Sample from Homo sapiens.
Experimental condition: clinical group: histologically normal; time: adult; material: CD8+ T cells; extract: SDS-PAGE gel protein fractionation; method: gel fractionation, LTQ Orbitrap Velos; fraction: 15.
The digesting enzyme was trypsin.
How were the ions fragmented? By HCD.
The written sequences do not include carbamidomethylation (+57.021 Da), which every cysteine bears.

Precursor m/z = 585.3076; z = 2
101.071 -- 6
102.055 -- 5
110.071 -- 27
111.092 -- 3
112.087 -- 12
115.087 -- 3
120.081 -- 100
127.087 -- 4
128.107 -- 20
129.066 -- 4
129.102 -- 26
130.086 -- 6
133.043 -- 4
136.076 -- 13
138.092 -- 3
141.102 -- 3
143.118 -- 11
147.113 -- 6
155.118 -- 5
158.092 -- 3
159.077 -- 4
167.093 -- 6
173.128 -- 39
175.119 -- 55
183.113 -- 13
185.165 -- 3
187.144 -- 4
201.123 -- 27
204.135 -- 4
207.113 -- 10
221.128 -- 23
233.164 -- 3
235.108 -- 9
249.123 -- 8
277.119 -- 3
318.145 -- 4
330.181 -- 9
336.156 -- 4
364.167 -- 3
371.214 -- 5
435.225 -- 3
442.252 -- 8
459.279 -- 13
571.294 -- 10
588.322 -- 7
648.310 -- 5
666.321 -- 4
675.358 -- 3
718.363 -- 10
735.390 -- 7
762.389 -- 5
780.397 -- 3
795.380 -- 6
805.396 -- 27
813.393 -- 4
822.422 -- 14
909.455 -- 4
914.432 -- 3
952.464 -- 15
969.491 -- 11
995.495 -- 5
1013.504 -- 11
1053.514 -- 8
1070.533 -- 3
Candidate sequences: {"VTFSFEAGRR": "99%"}
Modifications: none
Formula: C52H80N16O15
Mass error: +1.5 ppm
Intensity explained: 70%
From protein: Docking protein 2 (DOK2, O60496)
Position in protein: 207-216
Organism: Homo sapiens
Observed mass: 1168.601 Da
Explained peaks:
  175.12 y1
  459.28 y4
  588.32 y5
  735.39 y6
  822.42 y7
  969.49 y8
  1070.53 y9
  201.12 b2
  435.23 b4
  995.50 b9
  158.09 y1-NH3
  371.21 y3-NH3
  442.25 y4-NH3
  571.29 y5-NH3
  718.36 y6-NH3
  805.40 y7-NH3
  952.46 y8-NH3
  1053.51 y9-NH3
  183.11 b2-H2O
  330.18 b3-H2O
  173.13 a2
  101.07 int(AG-CO)
  129.07 int(AG)
  207.11 int(FS-CO)
  221.13 int(TF-CO)
  235.11 int(FS)
  249.12 int(TF)
  277.12 int(FE)
  318.15 int(TFS-H2O)
  336.16 int(TFS)
  102.06 imm. E
  112.09 imm. R-NH3
  120.08 imm. F